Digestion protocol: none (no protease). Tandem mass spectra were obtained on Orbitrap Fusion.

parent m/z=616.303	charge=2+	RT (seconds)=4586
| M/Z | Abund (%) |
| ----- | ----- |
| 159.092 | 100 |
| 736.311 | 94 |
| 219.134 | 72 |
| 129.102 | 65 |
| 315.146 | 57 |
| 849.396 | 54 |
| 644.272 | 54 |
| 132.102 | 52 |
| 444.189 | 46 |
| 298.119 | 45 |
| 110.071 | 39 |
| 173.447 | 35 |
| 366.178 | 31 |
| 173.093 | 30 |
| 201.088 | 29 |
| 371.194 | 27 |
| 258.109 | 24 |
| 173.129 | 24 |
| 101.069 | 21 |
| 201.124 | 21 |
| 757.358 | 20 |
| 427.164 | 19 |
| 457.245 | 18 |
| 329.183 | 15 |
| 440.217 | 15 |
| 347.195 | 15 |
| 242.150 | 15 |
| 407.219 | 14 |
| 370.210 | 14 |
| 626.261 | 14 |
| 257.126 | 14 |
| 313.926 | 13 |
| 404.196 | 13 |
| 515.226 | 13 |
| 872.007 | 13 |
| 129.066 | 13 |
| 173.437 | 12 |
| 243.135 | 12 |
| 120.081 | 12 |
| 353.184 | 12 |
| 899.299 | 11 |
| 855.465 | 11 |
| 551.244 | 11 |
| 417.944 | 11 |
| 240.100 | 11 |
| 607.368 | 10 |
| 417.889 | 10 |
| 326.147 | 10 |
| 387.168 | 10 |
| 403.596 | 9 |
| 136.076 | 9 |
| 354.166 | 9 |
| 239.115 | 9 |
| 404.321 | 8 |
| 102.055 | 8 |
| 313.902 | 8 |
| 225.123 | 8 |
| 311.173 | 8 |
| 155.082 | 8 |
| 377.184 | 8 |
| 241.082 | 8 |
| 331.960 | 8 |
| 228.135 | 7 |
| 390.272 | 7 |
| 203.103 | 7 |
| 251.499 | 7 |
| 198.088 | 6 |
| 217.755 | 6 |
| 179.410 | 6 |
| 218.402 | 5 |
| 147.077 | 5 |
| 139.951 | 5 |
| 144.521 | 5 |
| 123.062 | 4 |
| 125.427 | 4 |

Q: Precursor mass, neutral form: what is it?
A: It is 1230.591 Da, since (m/z − 1.00728) × 2 gives that value.

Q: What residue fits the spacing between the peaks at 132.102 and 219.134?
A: The spacing of 87.032 matches serine (S), whose residue mass is 87.032.

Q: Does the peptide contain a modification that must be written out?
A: No, nothing to report.

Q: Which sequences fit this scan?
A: AEWQELQQSI
Confidence: 0.99

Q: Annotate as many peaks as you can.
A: {"102.055": "imm E", "132.102": "y1", "159.092": "imm W", "173.093": "a2", "201.088": "b2", "201.124": "y2-H2O", "219.134": "y2", "329.183": "y3-H2O", "347.195": "y3", "353.184": "QEL-H2O internal", "370.210": "LQQ internal", "371.194": "QEL internal", "387.168": "b3", "444.189": "EWQ internal", "457.245": "y4-H2O", "515.226": "b4", "626.261": "b5-H2O", "644.272": "b5", "757.358": "b6"}

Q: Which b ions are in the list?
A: b2, b3, b4, b5 and b6.